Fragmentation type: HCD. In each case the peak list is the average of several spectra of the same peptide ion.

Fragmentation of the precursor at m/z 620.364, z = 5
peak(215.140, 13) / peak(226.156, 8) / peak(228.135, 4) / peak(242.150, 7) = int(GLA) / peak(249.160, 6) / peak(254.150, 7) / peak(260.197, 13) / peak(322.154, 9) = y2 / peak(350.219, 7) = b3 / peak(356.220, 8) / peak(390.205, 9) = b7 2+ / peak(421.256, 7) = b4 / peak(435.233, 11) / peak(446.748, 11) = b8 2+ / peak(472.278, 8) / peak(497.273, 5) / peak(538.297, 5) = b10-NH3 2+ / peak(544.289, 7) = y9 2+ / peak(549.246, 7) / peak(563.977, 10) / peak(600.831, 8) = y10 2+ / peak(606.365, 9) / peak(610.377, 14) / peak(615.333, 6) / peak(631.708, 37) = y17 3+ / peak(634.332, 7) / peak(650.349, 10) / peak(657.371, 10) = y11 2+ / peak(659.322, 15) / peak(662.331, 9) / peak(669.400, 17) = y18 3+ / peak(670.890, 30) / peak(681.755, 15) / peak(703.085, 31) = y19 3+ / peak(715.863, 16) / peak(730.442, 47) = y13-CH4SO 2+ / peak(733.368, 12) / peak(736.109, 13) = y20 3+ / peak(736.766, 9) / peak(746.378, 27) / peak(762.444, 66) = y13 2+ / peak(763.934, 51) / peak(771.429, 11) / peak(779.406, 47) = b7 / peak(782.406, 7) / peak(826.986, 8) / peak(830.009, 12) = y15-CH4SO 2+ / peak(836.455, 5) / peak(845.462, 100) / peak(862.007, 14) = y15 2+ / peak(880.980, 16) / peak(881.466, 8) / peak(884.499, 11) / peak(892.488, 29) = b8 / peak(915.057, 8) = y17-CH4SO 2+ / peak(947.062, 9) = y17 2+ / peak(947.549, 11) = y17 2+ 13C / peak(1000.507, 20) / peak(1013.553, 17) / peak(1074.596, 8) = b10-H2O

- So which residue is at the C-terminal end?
  R (arginine).

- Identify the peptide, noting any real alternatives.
  VLHATQELVTLGLAKPILIGRPNVIEM(+15.99)R
Assignment confidence: almost certain

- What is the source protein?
  NADP-dependent malic enzyme (maeB, P76558), residues 455 to 482.